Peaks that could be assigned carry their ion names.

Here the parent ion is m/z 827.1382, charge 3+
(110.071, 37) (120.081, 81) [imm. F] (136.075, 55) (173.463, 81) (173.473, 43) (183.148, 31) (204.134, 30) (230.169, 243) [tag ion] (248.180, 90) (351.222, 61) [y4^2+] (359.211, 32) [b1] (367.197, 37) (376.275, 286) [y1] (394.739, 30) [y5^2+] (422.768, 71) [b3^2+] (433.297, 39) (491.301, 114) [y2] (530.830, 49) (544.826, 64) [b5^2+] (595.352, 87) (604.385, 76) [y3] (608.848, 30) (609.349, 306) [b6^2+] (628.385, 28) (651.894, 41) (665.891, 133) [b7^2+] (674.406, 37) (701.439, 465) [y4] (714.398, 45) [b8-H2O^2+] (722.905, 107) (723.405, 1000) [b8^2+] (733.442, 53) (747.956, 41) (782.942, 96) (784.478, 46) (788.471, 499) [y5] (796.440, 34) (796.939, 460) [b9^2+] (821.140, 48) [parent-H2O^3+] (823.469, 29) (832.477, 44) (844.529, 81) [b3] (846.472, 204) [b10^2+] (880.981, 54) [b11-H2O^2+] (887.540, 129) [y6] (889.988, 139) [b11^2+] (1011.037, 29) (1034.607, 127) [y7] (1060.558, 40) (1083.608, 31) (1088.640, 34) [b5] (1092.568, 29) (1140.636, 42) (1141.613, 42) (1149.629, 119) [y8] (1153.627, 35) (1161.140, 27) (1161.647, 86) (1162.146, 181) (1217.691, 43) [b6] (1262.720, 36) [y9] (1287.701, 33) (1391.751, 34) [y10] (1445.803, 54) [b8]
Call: [TMT6plex]-EK[TMT6plex]QPFEIDFVSPLDK[TMT6plex] (0.99)
Modified residues: a TMT 6/10/11-plex tag on the N-terminus, a TMT 6/10/11-plex tag on K2 and a TMT 6/10/11-plex tag on K15
Formula: C107[13C]12H186N21[15N]3O32
Intensity explained: 74%
Backbone bonds with an ion: 12 of 14
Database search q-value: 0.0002
Protein's organism: Chaetomium thermophilum
Precursor neutral mass: 2478.393 Da

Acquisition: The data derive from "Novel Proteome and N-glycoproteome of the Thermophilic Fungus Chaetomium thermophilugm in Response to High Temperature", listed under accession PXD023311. Sample organism: Thermochaetoides thermophila. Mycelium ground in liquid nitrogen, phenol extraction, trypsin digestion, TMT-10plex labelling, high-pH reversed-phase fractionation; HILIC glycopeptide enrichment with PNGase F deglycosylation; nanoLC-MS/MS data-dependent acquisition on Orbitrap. Sample details: strain: CGMCC 3.17990; material: mycelium; medium: CCM medium; time: 3 days growth; temperature: 30, 50 and 55 °C mixed in one TMT set; fraction: 3. The peptides come from proteins digested with trypsin. Setup: Q Exactive Plus, HCD.